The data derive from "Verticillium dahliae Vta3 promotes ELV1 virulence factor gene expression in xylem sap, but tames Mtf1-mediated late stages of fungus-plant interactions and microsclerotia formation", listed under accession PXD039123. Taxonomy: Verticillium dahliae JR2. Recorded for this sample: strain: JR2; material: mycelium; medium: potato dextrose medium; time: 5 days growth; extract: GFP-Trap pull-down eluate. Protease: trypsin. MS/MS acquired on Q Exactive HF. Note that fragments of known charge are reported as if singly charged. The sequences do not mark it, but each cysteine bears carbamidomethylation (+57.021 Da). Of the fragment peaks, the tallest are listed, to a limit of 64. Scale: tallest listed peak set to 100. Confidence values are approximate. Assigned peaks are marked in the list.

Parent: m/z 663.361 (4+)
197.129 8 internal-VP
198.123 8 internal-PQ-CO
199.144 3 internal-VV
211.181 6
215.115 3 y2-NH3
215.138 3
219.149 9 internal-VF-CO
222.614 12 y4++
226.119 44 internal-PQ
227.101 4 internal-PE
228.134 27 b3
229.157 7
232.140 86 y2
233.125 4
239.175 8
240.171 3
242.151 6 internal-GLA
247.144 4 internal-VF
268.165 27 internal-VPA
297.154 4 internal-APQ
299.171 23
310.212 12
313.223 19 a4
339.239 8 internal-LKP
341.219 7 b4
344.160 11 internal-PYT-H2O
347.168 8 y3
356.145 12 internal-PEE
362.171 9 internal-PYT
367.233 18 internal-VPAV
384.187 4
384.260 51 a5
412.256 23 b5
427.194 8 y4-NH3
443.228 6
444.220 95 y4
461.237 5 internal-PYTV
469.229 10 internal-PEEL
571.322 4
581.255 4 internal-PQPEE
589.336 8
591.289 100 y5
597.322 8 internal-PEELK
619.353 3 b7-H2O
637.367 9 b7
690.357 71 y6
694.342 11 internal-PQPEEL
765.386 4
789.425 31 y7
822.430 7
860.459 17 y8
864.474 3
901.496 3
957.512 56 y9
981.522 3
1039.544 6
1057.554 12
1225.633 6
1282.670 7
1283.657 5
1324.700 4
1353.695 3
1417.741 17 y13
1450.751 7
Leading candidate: GLGLAPQPEELKPYTVPAVVFPDGR [99%]
Mods: none | Intensity explained: 84% | Cleavages seen: 13 of 24 | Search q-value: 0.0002 | Protein: Uncharacterized protein (BJF96_g6527, A0A2J8EW78) | Neutral mass: 2649.415 Da | Residues whose order the peaks leave open: G1-G3, P6-Q7, P8-K12, P13-V16, G24-R25